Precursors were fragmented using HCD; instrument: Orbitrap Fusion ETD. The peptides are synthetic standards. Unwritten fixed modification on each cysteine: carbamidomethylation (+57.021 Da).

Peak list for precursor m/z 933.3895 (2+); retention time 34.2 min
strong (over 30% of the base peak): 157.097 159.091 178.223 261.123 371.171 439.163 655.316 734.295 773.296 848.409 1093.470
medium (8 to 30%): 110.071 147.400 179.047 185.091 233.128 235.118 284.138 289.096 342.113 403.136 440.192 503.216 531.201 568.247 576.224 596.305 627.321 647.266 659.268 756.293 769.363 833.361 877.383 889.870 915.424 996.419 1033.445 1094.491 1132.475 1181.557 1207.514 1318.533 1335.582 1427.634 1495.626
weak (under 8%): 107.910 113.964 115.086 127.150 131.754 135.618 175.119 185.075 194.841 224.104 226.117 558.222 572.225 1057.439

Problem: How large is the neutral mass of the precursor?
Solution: The neutral mass is 1864.764 Da, from (m/z − 1.00728) × 2.

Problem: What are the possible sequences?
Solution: SPWCQNPYVSAHPYC [0.99]

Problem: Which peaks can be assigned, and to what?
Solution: 110.071 imm H; 157.097 a2; 159.091 imm W; 179.047 y1; 185.091 b2; 233.128 internal PY-28; 235.118 internal HP; 261.123 internal PY; 284.138 internal PW; 289.096 internal CQ; 342.113 y2; 371.171 b3; 403.136 internal CQN; 439.163 y3; 503.216 internal QNPY; 531.201 b4; 572.225 internal PWCQ; 576.224 y4; 647.266 y5; 655.316 internal PYVSAH; 659.268 b5; 734.295 y6; 756.293 b6-17; 773.296 b6; 833.361 y7; 889.870 y14(2+); 996.419 y8; 1093.470 y9; 1094.491 y9 13C; 1132.475 b9; 1207.514 y10; 1318.533 y11-17; 1335.582 y11; 1427.634 b12; 1495.626 y12